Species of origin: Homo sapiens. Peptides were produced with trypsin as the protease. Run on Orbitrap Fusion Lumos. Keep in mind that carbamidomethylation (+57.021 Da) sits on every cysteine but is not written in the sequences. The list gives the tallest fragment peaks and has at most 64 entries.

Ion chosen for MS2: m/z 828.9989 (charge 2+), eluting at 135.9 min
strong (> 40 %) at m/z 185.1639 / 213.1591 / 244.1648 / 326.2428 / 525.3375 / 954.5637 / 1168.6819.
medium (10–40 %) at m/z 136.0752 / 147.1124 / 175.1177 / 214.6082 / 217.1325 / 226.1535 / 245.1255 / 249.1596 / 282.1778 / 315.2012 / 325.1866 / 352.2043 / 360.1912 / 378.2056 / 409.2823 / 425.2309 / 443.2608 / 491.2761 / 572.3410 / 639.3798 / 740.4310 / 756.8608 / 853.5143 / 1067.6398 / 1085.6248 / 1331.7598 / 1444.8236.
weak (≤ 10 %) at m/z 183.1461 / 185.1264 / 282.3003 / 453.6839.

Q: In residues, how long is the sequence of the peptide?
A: Residue count: 15.

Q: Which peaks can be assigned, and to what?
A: 147.1124 = y1+ +K, 244.1648 = y2+ +P, 315.2012 = y3+ +A, 525.3375 = y5+ +PL, 639.3798 = y6+ +N, 740.4310 = y7+ +T, 853.5143 = y8+ +L, 954.5637 = y9+ +T, 1067.6398 = y10+ +I, 1168.6819 = y11+ +T, 1331.7598 = y12+ +Y, 1444.8236 = y13+ +L, 213.1591 = b2+ +VI, 326.2428 = b3+ +L, 226.1535 = y2-H2O+, 572.3410 = b5-H2O+, 185.1639 = a2+, 185.1264 = LA internal, 282.1778 = PLA internal, 325.1866 = NPL internal, 136.0752 = imm Y

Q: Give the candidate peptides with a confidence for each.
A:
  VILYTITLTNPLAPK | firm

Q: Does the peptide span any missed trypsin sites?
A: Missed cleavages: none.

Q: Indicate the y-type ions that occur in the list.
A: y1, y2, y3, y5, y6, y7, y8, y9, y10, y11, y12 and y13.

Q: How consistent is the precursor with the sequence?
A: Error -1.8 ppm vs. calculated m/z 829.0004.